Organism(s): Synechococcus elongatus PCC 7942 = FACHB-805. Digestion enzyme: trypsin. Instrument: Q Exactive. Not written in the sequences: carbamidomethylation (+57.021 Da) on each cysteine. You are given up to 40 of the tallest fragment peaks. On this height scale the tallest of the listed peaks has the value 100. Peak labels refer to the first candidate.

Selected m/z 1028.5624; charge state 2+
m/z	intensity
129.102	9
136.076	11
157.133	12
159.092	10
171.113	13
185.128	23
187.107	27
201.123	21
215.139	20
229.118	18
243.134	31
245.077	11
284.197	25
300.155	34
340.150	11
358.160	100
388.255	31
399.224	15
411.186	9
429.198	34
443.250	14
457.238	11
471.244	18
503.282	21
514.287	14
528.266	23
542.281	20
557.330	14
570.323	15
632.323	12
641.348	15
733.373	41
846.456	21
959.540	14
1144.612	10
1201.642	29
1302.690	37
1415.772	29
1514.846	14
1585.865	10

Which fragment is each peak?
y4+ 388.255
y5+ 503.282
y6+ 632.323
y7+ 733.373
y8+ 846.456
y9+ 959.540
y11+ 1144.612
y12+ 1201.642
y13+ 1302.690
y14+ 1415.772
y15+ 1514.846
y16+ 1585.865
b2+ 243.134
b3+ 358.160
b4+ 471.244
b5+ 542.281
b6+ 641.348
y1-H2O+ 129.102
b3-H2O+ 340.150
a2+ 215.139
a4+ 443.250
a5+ 514.287
IA-CO internal 157.133
AV internal 171.113
IA internal 185.128
DI-CO internal 201.123
DI internal 229.118
ED internal 245.077
IAV internal 284.197
DIA internal 300.155
DIAV internal 399.224
EDIA internal 429.198

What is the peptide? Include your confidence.
LEDIAVLTGGQLITEDAGLK
Match probability: 99%

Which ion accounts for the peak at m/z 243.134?
Peak at m/z 243.134, assigned b2+: the first 2 residues (LE), charge 1+.

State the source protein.
Chaperonin GroEL (groEL, P22879), residues 288 to 307 (shared; other genes: 1).

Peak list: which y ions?
y4, y5, y6, y7, y8, y9, y11, y12, y13, y14, y15 and y16.